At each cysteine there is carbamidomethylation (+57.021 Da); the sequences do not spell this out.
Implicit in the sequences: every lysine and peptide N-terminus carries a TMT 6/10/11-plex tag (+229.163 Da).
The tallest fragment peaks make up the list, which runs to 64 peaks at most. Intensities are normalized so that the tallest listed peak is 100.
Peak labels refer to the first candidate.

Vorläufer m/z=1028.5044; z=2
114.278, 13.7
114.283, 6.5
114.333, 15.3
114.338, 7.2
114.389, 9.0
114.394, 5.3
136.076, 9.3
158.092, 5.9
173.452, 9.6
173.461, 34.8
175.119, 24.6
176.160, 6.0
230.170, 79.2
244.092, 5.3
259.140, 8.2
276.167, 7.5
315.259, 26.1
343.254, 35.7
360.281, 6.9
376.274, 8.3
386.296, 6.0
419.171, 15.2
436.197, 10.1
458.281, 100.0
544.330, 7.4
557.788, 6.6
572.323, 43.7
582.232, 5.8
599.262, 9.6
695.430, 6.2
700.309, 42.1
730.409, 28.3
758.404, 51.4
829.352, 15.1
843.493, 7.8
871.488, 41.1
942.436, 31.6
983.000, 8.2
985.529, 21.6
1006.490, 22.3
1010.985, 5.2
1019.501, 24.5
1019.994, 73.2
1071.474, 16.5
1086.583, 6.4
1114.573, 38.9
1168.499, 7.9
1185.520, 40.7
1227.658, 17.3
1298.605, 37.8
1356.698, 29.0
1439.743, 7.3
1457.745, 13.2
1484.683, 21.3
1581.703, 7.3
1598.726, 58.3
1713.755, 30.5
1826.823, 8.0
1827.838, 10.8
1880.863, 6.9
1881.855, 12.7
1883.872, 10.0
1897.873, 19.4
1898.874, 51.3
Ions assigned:
- 175.119: y1
- 276.167: y2
- 436.197: y3
- 599.262: y4
- 700.309: y5
- 829.352: y6
- 942.436: y7
- 1071.474: y8
- 1185.520: y9
- 1298.605: y10
- 1484.683: y11
- 1598.726: y12
- 1713.755: y13
- 343.254: b1
- 458.281: b2
- 572.323: b3
- 758.404: b4
- 871.488: b5
- 985.529: b6
- 1114.573: b7
- 1227.658: b8
- 1356.698: b9
- 1457.745: b10
- 158.092: y1-NH3
- 259.140: y2-NH3
- 419.171: y3-NH3
- 582.232: y4-NH3
- 1168.499: y9-NH3
- 1581.703: y12-NH3
- 1439.743: b10-H2O
- 315.259: a1
- 544.330: a3
- 730.409: a4
- 843.493: a5
- 1086.583: a7
- 1019.501: prec-H2O^2+
- 1019.994: prec-NH3^2+
- 244.092: int. NE
- 136.076: Y immonium
- 230.170: cleaved tag
Putative peptide: LDNWLNELETYCTR (99%)
Formula: C87[13C]4H139N22[15N]O29S; Calculated mass: 2054.9934 Da; Explained intensity: 78%; Cleavages seen: 13 of 13; Protein: Ras-related protein Rab-18 (RAB18, Q9NP72); Protein positions: 99-112; Species: Homo sapiens

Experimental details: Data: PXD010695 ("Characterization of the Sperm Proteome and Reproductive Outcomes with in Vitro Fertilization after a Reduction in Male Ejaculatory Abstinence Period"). Derived from Homo sapiens. Recorded for this sample: material: sperm from semen; clinical group: normal. Peptides were generated by digestion with trypsin. Instrument: Orbitrap Fusion; fragmentation: HCD.